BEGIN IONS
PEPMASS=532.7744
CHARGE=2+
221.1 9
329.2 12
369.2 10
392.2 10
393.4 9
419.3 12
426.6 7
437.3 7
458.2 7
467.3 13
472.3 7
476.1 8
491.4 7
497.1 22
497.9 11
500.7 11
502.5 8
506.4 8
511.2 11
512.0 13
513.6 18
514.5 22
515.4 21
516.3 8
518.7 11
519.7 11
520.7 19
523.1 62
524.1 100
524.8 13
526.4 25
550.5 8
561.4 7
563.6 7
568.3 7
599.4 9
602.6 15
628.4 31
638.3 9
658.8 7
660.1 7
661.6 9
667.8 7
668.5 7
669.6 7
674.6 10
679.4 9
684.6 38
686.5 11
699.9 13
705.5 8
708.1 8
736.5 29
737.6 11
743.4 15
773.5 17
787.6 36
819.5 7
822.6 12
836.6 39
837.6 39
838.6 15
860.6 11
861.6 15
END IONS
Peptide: GGLTGELDFR - very high
Modified residues: none
Molecular formula: C46H73N13O16
Explained intensity: 28%
Cleavages seen: 6 of 9
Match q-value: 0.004
Neutral mass: 1063.534 Da
Residues whose order the peaks leave open: D8-R10
What each peak is: 524.1 is parent-H2O 2+, 837.6 is y7, 628.4 is b7, 736.5 is y6, 838.6 is y7 isotope, 419.3 is y3-H2O or y7 2+, 737.6 is y6 isotope, 679.4 is y5, 550.5 is y4, 476.1 is y8 2+, 437.3 is y3, 819.5 is y7-H2O

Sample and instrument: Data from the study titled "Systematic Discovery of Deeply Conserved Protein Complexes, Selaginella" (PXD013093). The material is from Selaginella moellendorffii. Recorded for this sample: run type: fraction series; material: green tissue; extract: native protein extract, size exclusion chromatography; fraction: SEC fraction 05. For digestion, trypsin was used. Instrument of acquisition: Orbitrap Fusion Lumos. MS2 resolution: low (0.5 m/z tolerance).